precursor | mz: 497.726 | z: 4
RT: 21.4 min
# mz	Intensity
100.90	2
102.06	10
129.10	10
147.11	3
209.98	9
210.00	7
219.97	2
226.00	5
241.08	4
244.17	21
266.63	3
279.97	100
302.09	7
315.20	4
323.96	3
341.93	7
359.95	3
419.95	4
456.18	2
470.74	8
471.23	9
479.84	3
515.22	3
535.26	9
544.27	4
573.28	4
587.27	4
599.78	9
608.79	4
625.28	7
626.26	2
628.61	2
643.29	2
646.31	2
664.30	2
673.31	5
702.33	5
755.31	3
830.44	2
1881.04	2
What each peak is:
* 147.11 = y1 +K
* 244.17 = y2 +P
* 315.20 = y3 +A
* 573.28 = y5 +EE
* 702.33 = y6 +E
* 830.44 = y7 +K
* 544.27 = y9(2+) +EQ
* 608.79 = y10(2+) +E
* 673.31 = y11(2+) +E
* 625.28 = y15(3+)
* 515.22 = b4
* 643.29 = b5 +Q
* 129.10 = y1-H2O
* 470.74 = y8-H2O(2+)
* 471.23 = y8-NH3(2+)
* 535.26 = y9-H2O(2+)
* 599.78 = y10-H2O(2+)
* 664.30 = y11-H2O(2+)
* 626.26 = b5-NH3
* 755.31 = b6-NH3
* 102.06 = imm(E)
Sequence: NDREQEEEQKEEEAPK
Confidence in the match: confident, 99%
Intensity explained: 42%; Bonds covered: 11 of 15; Neutral mass: 1986.875 Da; Stretches of unproven order: D2-E4, E8-Q9

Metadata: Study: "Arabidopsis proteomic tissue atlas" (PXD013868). In terms of species, the sample is from Arabidopsis thaliana. The sample: strain: Columbia-0; genotype: wild type. Protease: trypsin. The peptide ions were fragmented by HCD; the mass spectrometer was Q Exactive HF.